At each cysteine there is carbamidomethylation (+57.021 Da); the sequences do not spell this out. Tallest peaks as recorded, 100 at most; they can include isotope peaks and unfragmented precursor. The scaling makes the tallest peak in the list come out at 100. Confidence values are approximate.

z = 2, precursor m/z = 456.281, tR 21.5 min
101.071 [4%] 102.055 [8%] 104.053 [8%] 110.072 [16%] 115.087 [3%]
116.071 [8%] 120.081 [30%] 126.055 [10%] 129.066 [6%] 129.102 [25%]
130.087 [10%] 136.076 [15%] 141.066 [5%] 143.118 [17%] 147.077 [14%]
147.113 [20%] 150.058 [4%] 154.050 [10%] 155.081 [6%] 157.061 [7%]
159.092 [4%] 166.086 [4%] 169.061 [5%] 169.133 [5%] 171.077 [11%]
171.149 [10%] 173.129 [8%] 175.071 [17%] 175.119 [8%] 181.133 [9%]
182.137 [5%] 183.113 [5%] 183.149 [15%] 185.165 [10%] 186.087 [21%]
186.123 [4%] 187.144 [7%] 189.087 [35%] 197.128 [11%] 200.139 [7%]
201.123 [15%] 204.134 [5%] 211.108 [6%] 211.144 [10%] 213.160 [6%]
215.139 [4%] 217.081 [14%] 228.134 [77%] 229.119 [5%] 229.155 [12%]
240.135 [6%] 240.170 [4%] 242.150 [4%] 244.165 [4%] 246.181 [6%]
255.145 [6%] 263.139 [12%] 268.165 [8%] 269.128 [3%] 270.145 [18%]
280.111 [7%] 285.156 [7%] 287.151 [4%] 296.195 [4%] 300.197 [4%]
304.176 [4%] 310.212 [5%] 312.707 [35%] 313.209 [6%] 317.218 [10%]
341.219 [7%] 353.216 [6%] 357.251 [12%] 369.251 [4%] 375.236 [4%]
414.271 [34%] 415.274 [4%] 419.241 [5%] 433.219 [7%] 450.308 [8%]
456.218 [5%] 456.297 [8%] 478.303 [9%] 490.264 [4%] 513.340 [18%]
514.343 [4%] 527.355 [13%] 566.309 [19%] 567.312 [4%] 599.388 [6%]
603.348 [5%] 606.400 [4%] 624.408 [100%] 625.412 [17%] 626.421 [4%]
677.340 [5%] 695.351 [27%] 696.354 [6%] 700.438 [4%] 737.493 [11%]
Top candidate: SSLPLGPIK, probability 99%
Elemental formula: C42H74N10O12
Calculated monoisotopic mass: 910.5488 Da
Explained intensity: 33%
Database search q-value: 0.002
Protein's organism: Saccharomyces cerevisiae
Observed mass: 910.547 Da
Peptide ends: one end was not made by the enzyme
Order not shown by the fragments: P7-I8
Peak labels: [(129.102, "y1-H2O"), (130.087, "y1-NH3"), (147.077, "a2"), (147.113, "y1"), (157.061, "b2-H2O"), (175.071, "b2"), (268.165, "int(PLG)"), (270.145, "b3-H2O"), (312.707, "y6++"), (313.209, "y6++ isotope"), (357.251, "y3"), (369.251, "y7++"), (414.271, "y4"), (415.274, "y4 isotope"), (478.303, "int(PLGPI)"), (527.355, "y5"), (624.408, "y6"), (625.412, "y6 isotope"), (626.421, "y6 2nd isotope"), (737.493, "y7")]

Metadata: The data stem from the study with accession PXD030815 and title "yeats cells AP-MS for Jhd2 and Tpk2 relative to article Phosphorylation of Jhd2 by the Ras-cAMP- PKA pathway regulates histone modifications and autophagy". Species sampled: Saccharomyces cerevisiae. Protein cleavage by trypsin. Mass spectrometer Q Exactive HF, fragmentation HCD.